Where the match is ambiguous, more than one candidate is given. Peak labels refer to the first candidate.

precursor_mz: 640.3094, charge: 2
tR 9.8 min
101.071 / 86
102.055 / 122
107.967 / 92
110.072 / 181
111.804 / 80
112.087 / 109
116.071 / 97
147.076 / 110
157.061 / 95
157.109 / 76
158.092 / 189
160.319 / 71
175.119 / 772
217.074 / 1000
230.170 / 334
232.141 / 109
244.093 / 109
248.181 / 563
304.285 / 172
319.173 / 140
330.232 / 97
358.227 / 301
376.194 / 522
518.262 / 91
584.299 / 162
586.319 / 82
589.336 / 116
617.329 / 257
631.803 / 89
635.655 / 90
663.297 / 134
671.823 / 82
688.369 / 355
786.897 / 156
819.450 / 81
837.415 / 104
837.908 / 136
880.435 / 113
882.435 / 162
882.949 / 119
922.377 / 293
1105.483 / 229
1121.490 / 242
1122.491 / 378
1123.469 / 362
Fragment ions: 101.071 = Q immonium; 102.055 = E immonium; 112.087 = R-NH3 immonium; 157.109 = y1-H2O; 158.092 = y1-NH3; 175.119 = y1; 230.170 = cleaved tag; 330.232 = a1; 358.227 = b1; 518.262 = b2; 589.336 = a3; 617.329 = b3; 631.803 = precursor-NH3++; 663.297 = y5; 688.369 = b4; 922.377 = y7; 1105.483 = b7
Candidate sequences:
1. [TMT6plex]-QC[Carbamidomethyl]VAC[Carbamidomethyl]QER, probability 90%
PTMs: a TMT 6/10/11-plex tag on the N-terminus, carbamidomethylation on C2 and carbamidomethylation on C5 | Formula: C47[13C]4H87N16[15N]O17S2 | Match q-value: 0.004 | Protein's organism: Rattus norvegicus | Precursor neutral mass: 1278.604 Da | Order taken from the database: C5-E7

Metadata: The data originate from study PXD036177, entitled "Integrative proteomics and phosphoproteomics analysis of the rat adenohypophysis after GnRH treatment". The origin of the sample is Rattus norvegicus. Recorded for this sample: material: adenohypophysis; multiplexed conditions: negative control and GnRH (gonadorelin) treated. Proteolytic enzyme: trypsin. Fragmentation by HCD; spectra measured on Q Exactive HF.